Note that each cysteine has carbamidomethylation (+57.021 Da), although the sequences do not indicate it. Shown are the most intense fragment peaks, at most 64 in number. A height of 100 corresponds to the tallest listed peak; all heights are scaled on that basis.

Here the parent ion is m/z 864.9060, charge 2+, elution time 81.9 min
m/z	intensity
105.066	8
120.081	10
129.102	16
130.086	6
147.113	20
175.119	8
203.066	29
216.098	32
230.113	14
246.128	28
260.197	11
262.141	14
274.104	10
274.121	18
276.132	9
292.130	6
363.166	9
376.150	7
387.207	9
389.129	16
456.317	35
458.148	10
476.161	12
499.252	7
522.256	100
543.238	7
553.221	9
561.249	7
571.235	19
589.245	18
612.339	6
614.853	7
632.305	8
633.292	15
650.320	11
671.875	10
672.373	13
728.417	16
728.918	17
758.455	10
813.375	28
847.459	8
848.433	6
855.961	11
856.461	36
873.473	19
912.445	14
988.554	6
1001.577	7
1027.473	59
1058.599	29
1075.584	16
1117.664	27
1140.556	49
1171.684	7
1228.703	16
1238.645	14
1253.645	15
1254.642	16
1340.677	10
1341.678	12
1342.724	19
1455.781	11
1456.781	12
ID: SDAN(+0.98)SLIDVYQPYDK
Probability correct: 0.99
Modified residues: deamidation on N4 | Formula: C76H113N17O29 | Calculated monoisotopic mass: 1727.7890 Da | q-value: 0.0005 | Precursor neutral mass: 1727.797 Da
Peak annotations: {"129.102": "y1-H2O", "130.086": "y1-NH3", "147.113": "y1", "203.066": "b2", "262.141": "y2", "274.104": "b3", "292.130": "internal YQ", "376.150": "internal PYD", "389.129": "b4", "458.148": "b5-H2O", "476.161": "b5", "522.256": "y4", "561.249": "a6", "571.235": "b6-H2O", "589.245": "b6", "632.305": "y5-H2O", "633.292": "y5-NH3", "650.320": "y5", "813.375": "y6", "912.445": "y7", "1027.473": "y8", "1140.556": "y9", "1253.645": "y10", "1254.642": "y10 iso1", "1340.677": "y11", "1341.678": "y11 iso1"}

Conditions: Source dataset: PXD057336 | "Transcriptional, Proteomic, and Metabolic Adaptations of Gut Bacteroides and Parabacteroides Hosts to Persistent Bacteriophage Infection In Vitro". The proteins underwent trypsin digestion. The mass spectrometer used was Orbitrap Exploris 480, with HCD as the fragmentation method.